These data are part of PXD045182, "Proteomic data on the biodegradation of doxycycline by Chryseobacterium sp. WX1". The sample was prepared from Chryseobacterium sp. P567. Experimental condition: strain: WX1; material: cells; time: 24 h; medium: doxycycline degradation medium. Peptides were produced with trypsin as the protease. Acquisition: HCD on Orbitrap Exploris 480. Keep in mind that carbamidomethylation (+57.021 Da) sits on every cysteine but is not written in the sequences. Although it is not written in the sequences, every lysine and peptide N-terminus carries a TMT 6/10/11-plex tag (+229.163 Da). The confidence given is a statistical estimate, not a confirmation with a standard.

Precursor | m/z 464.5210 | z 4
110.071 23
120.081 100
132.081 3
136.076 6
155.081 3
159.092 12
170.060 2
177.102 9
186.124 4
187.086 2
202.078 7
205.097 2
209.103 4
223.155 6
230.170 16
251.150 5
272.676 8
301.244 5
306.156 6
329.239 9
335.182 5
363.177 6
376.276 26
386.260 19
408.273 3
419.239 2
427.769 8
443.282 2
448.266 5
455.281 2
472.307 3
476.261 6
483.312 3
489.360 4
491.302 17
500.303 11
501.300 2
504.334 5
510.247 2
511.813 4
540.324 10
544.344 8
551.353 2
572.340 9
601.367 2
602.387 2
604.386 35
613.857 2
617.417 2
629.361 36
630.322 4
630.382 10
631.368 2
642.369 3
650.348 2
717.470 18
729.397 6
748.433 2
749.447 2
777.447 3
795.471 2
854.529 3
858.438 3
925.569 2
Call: VGWGFGPAHILDK
Estimated confidence: 0.65
Other possibilities: VGWGFGPAHIIDK - 0.35
These differ only by I and L, which have the same mass.
Observed mass: 1854.055 Da
Explained peaks, assuming the first:
| m/z | ion |
|---|---|
| 376.276 | y1 |
| 491.302 | y2 |
| 604.386 | y3 |
| 717.470 | y4 |
| 854.529 | y5 |
| 427.769 | y5^2 |
| 925.569 | y6 |
| 511.813 | y7^2 |
| 540.324 | y8^2 |
| 613.857 | y9^2 |
| 642.369 | y10^2 |
| 329.239 | b1 |
| 386.260 | b2 |
| 572.340 | b3 |
| 629.361 | b4 |
| 301.244 | a1 |
| 544.344 | a3 |
| 601.367 | a4 |
| 155.081 | GP internal |
| 177.102 | GF-CO internal |
| 205.097 | GF internal |
| 209.103 | AH internal |
| 223.155 | HI-CO internal |
| 251.150 | HI internal |
| 306.156 | PAH internal |
| 363.177 | GPAH internal |
| 419.239 | PAHI internal |
| 110.071 | H immonium |
| 120.081 | F immonium |
| 159.092 | W immonium |
| 230.170 | tag ion |